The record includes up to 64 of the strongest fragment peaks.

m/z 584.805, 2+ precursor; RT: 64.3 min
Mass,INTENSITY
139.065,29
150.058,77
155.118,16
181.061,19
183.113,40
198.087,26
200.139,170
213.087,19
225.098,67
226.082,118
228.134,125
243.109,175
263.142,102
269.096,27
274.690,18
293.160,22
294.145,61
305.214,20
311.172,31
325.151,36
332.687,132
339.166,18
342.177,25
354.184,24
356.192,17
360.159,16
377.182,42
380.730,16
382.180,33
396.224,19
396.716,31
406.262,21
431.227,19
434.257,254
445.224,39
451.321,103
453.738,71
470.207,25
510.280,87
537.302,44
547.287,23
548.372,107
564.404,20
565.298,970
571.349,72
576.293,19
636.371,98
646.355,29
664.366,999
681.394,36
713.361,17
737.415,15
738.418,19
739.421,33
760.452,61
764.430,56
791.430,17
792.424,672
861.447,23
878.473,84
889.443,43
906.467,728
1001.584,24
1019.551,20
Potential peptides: {"(tmtpro)-EMVQNLM": "99%"}
Precursor neutral mass: 1167.595 Da | Cleavage: one end was not made by the enzyme
Assigned peaks:
150.058,y1
200.139,VQ-CO internal
228.134,VQ internal
243.109,QN internal
263.142,y2
305.214,intact tag
342.177,VQN internal
356.192,QNL internal
360.159,y3-NH3
377.182,y3
406.262,a1
434.257,b1
537.302,a2
547.287,b2-H2O
565.298,b2
576.293,precursor-NH3++
636.371,a3
646.355,b3-H2O
664.366,b3
764.430,a4
792.424,b4
878.473,a5
889.443,b5-NH3
906.467,b5
1019.551,b6

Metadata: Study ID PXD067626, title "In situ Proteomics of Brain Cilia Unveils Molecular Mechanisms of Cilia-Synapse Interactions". The sample was obtained from Mus musculus. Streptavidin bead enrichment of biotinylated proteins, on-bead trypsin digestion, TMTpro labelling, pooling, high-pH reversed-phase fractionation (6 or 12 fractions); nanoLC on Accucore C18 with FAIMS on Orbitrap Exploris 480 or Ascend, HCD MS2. The sample: extract: streptavidin-enriched biotinylated proteins; fraction: fraction 4. Enzyme used for proteolysis: trypsin. Ion dissociation was performed by HCD.